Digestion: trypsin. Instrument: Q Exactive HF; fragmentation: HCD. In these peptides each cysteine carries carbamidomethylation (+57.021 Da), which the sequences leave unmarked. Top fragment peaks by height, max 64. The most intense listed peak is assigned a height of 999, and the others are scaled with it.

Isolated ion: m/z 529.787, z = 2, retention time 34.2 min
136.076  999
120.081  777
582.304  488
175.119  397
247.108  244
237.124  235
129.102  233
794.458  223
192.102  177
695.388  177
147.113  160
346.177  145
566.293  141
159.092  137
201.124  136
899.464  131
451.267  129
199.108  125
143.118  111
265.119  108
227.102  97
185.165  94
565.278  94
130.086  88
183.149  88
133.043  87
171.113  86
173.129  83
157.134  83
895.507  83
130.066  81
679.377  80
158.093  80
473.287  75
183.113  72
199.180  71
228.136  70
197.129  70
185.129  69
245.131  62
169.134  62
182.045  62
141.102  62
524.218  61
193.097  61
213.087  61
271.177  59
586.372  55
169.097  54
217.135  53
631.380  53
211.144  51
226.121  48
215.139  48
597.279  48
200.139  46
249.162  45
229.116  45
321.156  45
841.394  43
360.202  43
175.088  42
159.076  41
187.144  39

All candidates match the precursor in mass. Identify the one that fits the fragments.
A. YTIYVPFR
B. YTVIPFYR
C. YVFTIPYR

Candidate B. Compare the matched b and y ions: 4 for A, 6 for B and 2 for C.

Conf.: 0.99
Peak labels:
  175.119 y1
  582.304 y4
  695.388 y5
  794.458 y6
  895.507 y7
  265.119 b2
  158.093 y1-NH3
  321.156 y2-NH3
  565.278 y4-NH3
  247.108 b2-H2O
  346.177 b3-H2O
  237.124 a2
  173.129 int. TV-CO
  183.113 int. TV-H2O
  183.149 int. IP-CO
  201.124 int. TV
  211.144 int. IP
  217.135 int. PF-CO
  245.131 int. PF
  120.081 F immonium
  136.076 Y immonium